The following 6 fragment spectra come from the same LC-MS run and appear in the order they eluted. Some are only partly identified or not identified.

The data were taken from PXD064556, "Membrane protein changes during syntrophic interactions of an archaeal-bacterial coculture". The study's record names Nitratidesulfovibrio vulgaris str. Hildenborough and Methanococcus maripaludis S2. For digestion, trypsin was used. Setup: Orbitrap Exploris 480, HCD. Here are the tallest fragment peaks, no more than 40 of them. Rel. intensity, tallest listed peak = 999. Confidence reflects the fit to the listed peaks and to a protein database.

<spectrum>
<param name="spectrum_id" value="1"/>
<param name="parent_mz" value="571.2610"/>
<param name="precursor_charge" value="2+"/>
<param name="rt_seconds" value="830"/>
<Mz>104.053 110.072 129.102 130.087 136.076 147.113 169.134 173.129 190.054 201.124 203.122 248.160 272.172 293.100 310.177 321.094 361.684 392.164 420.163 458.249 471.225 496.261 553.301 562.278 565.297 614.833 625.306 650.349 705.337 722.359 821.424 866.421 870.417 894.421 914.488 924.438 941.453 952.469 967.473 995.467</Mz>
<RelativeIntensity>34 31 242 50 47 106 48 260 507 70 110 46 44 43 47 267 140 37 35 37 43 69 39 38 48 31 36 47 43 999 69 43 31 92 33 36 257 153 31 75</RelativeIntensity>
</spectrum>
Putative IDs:
1. (ac)-M(ox)MVPESHPR (0.99)
Mods: acetylation on the N-terminus and oxidation on M1
Chemical formula: C47H76N14O15S2
Protein's organism: Methanococcus maripaludis
Residues whose order the peaks leave open: S6-H7, P8-R9
What each peak is: imm. M 104.053, imm. H 110.072, b1 190.054, y2 272.172, a2 293.100, b2 321.094, y6²⁺ 361.684, a3 392.164, b3 420.163, y4 496.261, y5 625.306, y6-NH3 705.337, y6 722.359, y7 821.424, y8 952.469

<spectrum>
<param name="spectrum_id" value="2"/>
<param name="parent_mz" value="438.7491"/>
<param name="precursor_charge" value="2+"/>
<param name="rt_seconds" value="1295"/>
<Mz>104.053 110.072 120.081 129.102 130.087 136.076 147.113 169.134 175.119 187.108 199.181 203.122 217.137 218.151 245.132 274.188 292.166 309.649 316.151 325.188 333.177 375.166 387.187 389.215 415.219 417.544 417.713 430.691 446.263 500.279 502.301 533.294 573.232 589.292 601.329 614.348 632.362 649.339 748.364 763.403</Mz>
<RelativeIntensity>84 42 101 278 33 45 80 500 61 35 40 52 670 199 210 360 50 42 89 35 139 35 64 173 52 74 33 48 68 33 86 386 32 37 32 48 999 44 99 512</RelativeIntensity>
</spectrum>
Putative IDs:
1. IMVSLDAK (0.99)
Mods: none
Chemical formula: C38H69N9O12S
Protein's organism: Methanococcus maripaludis
Residues whose order the peaks leave open: none
What each peak is: imm. M 104.053, y1-H2O 129.102, y1-NH3 130.087, y1 147.113, internal-VS 187.108, a2 217.137, y2 218.151, b2 245.132, y3-NH3 316.151, y3 333.177, internal-SLDA 387.187, internal-VSLD 415.219, y4 446.263, y5 533.294, y6-H2O 614.348, y6 632.362, y7 763.403

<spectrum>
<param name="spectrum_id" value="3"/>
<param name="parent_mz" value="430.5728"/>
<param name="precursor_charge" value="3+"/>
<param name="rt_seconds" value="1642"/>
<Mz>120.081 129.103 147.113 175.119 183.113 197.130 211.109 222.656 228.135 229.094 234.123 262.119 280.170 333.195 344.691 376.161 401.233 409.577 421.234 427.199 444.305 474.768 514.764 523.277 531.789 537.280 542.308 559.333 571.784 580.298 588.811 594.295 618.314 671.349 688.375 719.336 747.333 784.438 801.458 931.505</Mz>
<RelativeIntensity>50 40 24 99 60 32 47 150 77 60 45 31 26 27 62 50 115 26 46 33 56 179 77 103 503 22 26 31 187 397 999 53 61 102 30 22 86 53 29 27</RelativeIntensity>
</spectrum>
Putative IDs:
1. INNFIEDLRR (0.99)
Mods: none
Chemical formula: C56H92N18O17
Protein's organism: Methanococcus maripaludis
Residues whose order the peaks leave open: L8-R9
What each peak is: imm. F 120.081, y1 175.119, b2-NH3 211.109, y3²⁺ 222.656, b2 228.135, internal-NN 229.094, internal-NF-CO 234.123, internal-NF 262.119, y4²⁺ 280.170, y5²⁺ 344.691, internal-NNF 376.161, y6²⁺ 401.233, y3 444.305, y7²⁺ 474.768, y8-NH3²⁺ 523.277, y8²⁺ 531.789, y4-NH3 542.308, y4 559.333, y9-NH3²⁺ 580.298, y9²⁺ 588.811, y5-NH3 671.349, y5 688.375, y6-NH3 784.438, y6 801.458, y7-NH3 931.505

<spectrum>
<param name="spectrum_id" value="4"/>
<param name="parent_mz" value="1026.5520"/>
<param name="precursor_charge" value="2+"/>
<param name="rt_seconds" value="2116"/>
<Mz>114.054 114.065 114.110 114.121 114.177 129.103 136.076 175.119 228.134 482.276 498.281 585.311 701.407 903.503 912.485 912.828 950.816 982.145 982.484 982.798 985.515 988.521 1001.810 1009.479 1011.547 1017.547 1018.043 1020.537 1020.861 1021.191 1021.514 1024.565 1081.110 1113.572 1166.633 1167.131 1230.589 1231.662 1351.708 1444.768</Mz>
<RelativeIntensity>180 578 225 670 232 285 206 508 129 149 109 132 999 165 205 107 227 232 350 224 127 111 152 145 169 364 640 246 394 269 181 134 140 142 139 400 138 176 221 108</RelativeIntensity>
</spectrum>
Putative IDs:
1. ISYGGIAFLQSVDVSPSRR (0.60)
2. something unlisted (0.40)
What each peak is: imm. Y 136.076, y1 175.119, internal-GGI 228.134, y4-NH3 498.281, y5-NH3 585.311, y6 701.407, y9-NH3 985.515, p-H2O²⁺ 1017.547, p-NH3²⁺ 1018.043, y10-NH3 1113.572, b13 1351.708, y13-NH3 1444.768

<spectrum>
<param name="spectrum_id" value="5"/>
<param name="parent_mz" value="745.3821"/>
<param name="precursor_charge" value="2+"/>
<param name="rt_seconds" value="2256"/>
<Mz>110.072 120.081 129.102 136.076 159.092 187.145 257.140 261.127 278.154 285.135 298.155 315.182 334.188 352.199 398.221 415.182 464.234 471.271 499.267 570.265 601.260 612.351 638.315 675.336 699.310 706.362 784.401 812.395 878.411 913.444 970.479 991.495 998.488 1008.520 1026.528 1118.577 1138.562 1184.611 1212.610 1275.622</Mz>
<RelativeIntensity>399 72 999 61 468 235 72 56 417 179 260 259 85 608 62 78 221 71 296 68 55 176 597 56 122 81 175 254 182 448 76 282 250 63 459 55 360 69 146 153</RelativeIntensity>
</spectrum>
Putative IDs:
1. TIHFIGDEIWKM (0.99)
Mods: none
Chemical formula: C70H104N16O18S
Protein's organism: Methanococcus maripaludis
Residues whose order the peaks leave open: T1-I2, G6-D7, K11-M12
What each peak is: imm. H 110.072, imm. F 120.081, imm. W 159.092, a2 187.145, internal-HF-CO 257.140, y2-NH3 261.127, y2 278.154, internal-HF 285.135, internal-WK 315.182, b3-H2O 334.188, b3 352.199, internal-IHF 398.221, internal-IGDE 415.182, y3 464.234, a4 471.271, b4 499.267, b5 612.351, y10²⁺ 638.315, y5 706.362, b7 784.401, y7 878.411, b8 913.444, y8 991.495, b9-H2O 1008.520, b9 1026.528, y9 1138.562, a10 1184.611, b10 1212.610, y10 1275.622

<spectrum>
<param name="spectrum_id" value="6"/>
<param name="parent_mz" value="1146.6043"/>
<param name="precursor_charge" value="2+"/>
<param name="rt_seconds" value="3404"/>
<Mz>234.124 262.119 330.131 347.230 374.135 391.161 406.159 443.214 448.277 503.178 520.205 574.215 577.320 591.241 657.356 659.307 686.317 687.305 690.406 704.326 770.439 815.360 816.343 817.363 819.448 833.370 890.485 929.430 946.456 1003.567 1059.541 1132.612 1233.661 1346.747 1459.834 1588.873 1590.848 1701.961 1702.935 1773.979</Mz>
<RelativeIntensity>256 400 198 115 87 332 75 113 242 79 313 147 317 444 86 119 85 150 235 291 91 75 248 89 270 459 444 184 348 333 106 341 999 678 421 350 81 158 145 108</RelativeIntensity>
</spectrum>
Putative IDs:
1. NFEEALELITELAEIETSIK (0.99)
Mods: none
Chemical formula: C102H166N22O37
Protein's organism: Methanococcus maripaludis
Residues whose order the peaks leave open: N1-F2, S18-K20
What each peak is: a2 234.124, b2 262.119, internal-EEA 330.131, y3 347.230, b3-NH3 374.135, b3 391.161, internal-FEE 406.159, internal-EEAL 443.214, y4 448.277, b4-NH3 503.178, b4 520.205, b5-NH3 574.215, y5 577.320, b5 591.241, b6-H2O 686.317, b6-NH3 687.305, y6 690.406, b6 704.326, b7-H2O 815.360, b7-NH3 816.343, y7 819.448, b7 833.370, y8 890.485, b8-NH3 929.430, b8 946.456, y9 1003.567, b9 1059.541, y10 1132.612, y11 1233.661, y12 1346.747, y13 1459.834, y14 1588.873, y15 1701.961